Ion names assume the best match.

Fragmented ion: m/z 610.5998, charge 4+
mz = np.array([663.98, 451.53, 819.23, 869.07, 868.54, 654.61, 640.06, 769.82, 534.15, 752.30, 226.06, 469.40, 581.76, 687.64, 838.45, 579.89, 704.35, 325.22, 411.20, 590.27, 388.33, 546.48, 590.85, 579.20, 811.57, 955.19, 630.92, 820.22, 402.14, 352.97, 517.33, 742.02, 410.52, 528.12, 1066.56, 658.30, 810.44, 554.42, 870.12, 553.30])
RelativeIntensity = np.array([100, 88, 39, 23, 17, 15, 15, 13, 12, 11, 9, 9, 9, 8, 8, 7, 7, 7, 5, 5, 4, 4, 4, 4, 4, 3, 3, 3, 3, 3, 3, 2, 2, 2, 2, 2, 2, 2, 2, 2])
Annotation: no assignments
Match: no confident match
Observed mass: 2438.370 Da

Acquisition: Material from Mus musculus was analysed. Sample conditions: material: retina; mixed conditions: nine mouse strains at 4, 12 and 18 months, both sexes, plus pooled carrier channel. Proteolysis was carried out with trypsin. Acquisition: CID on Orbitrap Eclipse. Fragment masses are of low resolution, good to about 0.5 m/z.